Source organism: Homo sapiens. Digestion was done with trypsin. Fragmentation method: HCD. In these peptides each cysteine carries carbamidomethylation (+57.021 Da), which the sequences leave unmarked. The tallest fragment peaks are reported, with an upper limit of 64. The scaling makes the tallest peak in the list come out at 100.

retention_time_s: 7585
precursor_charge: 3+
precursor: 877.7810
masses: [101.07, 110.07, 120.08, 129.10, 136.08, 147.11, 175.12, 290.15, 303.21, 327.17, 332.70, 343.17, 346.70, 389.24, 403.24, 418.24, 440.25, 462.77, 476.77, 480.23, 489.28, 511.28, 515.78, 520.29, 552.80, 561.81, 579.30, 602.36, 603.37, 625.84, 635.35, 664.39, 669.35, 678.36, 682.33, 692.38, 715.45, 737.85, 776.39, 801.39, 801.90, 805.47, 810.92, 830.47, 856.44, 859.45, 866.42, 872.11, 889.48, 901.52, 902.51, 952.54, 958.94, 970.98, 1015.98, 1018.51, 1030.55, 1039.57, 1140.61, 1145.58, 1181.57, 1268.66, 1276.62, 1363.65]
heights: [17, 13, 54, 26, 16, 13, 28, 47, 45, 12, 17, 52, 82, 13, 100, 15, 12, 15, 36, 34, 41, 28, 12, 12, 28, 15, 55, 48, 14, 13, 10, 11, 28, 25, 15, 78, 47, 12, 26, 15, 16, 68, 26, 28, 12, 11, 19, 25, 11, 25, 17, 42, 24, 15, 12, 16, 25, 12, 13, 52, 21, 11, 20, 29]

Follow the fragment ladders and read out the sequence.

Precursor m/z 877.7810, charge 3+, neutral mass 2630.321 Da.

Here is the y series, read from the C-terminus and starting from water plus a proton (19.018):
y1 147.11: +128.09 = K
y2 303.21: +156.10 = R
y3 418.24: +115.03 = D
y4 489.28: +71.04 = A
y5 602.36: +113.08 = L/I
y6 715.45: +113.09 = L/I
y7 830.47: +115.02 = D
y9 1030.55: +200.08 = perhaps A + E (order unknown)
y10 1145.58: +115.03 = D
y11 1276.62: +131.04 = M
y12 1363.65: +87.03 = S
From the end of the y ladder to the whole peptide (MH+): 1267.68 = a gap that this step does not resolve

Reading from the N-terminal end, the b series starts at a proton (1.007):
b? 343.17: +342.16 = perhaps R + W (order unknown)
b? 480.23: +137.06 = H
b? 579.30: +99.07 = V
b? 692.38: +113.08 = L/I
b? 805.47: +113.09 = L/I
b? 952.54: +147.07 = F
b? 1039.57: +87.03 = S
b? 1140.61: +101.04 = T

Across the two ladders, b 1140.61 to the complement of y 1363.65: 128.08 = Q

What the steps support is [342.16]HVLLFSTQSMD[200.08]DLLADRK; they leave the rest open. Mass does not tell L from I, so L stands for either.

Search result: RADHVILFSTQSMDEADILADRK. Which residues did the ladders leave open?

342.16 = RAD (calculated 342.165)
200.08 = EA (calculated 200.080)
Total: 2630.312 Da calculated, 2630.321 Da from the precursor.

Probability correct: 99%
Peak labels:
ion	m/z
Imm-Q	101.07
Imm-H	110.07
Imm-F	120.08
y1-H2O	129.10
y1	147.11
b5++	290.15
y2	303.21
b3	343.17
b6++	346.70
b7++	403.24
y3	418.24
b8++	476.77
b4	480.23
y4	489.28
b9-H2O++	511.28
y9++	515.78
b9++	520.29
b10-H2O++	561.81
b5	579.30
y5	602.36
b11-H2O++	625.84
a6	664.39
b12-H2O++	669.35
b12++	678.36
y12++	682.33
b6	692.38
y6	715.45
y13-NH3++	737.85
b14++	801.39
b14++ iso1	801.90
b7	805.47
y7	830.47
p-NH3+++	872.11
b8	952.54
b17++	958.94
y18-NH3++	1018.51
y9	1030.55
b9	1039.57
b10	1140.61
y10	1145.58
y11	1276.62
y12	1363.65